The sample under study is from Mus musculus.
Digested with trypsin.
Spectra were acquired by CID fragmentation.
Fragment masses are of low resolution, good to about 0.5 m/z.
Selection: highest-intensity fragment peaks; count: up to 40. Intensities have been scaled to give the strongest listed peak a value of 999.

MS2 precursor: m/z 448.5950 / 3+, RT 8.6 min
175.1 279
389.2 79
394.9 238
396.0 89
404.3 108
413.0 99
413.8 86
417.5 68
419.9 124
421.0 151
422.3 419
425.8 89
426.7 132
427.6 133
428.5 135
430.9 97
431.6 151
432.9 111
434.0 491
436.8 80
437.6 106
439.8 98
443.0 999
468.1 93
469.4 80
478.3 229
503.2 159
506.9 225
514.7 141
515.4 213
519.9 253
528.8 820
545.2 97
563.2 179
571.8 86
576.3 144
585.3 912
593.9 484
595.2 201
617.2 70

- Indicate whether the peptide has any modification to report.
  Yes, namely a TMT 6/10/11-plex tag on the N-terminus.

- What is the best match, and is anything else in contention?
  [+229.1629]-RVQNNNTLR (near certain)

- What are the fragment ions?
  443.0 -> parent-H2O³⁺, 585.3 -> b8²⁺ or a3, 528.8 -> b7²⁺, 175.1 -> y1, 478.3 -> b6²⁺, 503.2 -> y4, 389.2 -> y3, 617.2 -> y5